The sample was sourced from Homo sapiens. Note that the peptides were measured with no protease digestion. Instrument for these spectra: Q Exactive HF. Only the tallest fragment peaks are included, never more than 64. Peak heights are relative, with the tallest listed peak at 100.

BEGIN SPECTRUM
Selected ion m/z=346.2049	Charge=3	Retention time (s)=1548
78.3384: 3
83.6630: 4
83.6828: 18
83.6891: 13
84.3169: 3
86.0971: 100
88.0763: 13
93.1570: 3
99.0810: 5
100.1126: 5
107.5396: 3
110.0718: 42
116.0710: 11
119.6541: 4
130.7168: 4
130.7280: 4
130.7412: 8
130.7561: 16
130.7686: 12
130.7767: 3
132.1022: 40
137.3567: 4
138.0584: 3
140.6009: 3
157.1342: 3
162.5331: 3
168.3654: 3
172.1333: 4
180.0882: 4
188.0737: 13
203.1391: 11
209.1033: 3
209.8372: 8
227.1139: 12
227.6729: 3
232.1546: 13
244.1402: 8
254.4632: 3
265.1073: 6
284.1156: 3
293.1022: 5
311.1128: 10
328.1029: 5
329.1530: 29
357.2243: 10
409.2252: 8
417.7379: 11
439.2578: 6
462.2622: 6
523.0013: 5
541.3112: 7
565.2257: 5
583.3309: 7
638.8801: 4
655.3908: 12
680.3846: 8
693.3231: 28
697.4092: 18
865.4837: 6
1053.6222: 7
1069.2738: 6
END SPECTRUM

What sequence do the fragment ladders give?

The precursor at m/z 346.2049, charge 3+, has a neutral mass of 1035.593 Da.

y ladder as read from the C-terminus, with water plus a proton (19.018) as the base:
y1 132.1022: +113.0844 = L/I
y2 203.1391: +71.0369 = A
y? 583.3309: +380.1918 = a stretch that the mass alone does not identify
y? 680.3846: +97.0537 = P
From the final y ion to the full peptide (MH+): 356.22 = a stretch that the mass alone does not identify

The b-ion series, read from the N-terminus, with a start of 1.007 (one proton):
b2 244.1402: +243.1329 = a gap that may be D + K, or R + S (this step gives no order)
b3 357.2243: +113.0841 = L/I
b5 541.3112: +184.0869 = a gap that may be P + S (this step gives no order)
b6 697.4092: +156.0980 = R
The whole peptide (MH+ - H2O) lies 321.18 above the last b ion, matching a stretch that the mass alone does not identify

Given the precursor mass, the b ion at 541.3112 and the y ion at 583.3309 break bonds that are 87.03 apart: S
Given the precursor mass, the b ion at 697.4092 and the y ion at 203.1391 break bonds that are 137.06 apart: H

Result: (243.1329 Da)LPSRHAL, incomplete where a mass is shown. L is written for L/I.

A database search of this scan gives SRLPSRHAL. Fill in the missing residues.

SR accounts for the 243.1329 gap (calc. 243.133).
Peptide mass: 1035.594 Da (calculated).

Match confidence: confident
Assigned peaks: 86.0971 Imm-L/I | 110.0718 Imm-H | 132.1022 y1 | 203.1391 y2 | 209.1033 HA internal | 227.1139 b2-NH3 | 244.1402 b2 | 357.2243 b3 | 409.2252 b7-NH3^2+ | 417.7379 b7^2+ | 541.3112 b5 | 583.3309 y5 | 680.3846 y6 | 697.4092 b6